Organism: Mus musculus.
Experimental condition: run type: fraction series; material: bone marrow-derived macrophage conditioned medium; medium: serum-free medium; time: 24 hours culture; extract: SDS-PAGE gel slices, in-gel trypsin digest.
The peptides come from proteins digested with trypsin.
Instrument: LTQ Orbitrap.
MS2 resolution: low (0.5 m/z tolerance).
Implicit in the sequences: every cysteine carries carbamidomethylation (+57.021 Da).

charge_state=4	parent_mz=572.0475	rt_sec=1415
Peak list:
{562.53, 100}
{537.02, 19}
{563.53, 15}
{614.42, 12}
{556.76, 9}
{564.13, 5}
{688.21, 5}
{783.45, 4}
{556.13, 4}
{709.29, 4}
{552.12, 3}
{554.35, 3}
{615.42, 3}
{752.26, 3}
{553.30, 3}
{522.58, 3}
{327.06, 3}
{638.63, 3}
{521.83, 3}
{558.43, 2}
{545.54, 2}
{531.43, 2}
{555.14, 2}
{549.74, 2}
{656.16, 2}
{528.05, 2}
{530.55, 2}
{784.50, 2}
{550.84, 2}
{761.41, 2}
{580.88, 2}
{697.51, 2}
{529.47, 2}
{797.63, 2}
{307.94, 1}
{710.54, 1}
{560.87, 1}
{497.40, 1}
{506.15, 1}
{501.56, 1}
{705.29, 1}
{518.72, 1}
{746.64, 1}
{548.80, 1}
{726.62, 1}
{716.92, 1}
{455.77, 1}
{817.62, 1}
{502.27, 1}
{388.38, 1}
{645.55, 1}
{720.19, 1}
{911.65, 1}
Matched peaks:
ion	m/z
y4+	558.43
y13++	638.63
b12++	562.53
Sequences that fit: {"SALPSIQTLVGGGCGNGTGLRNR": "50%"}
Measured neutral mass: 2284.161 Da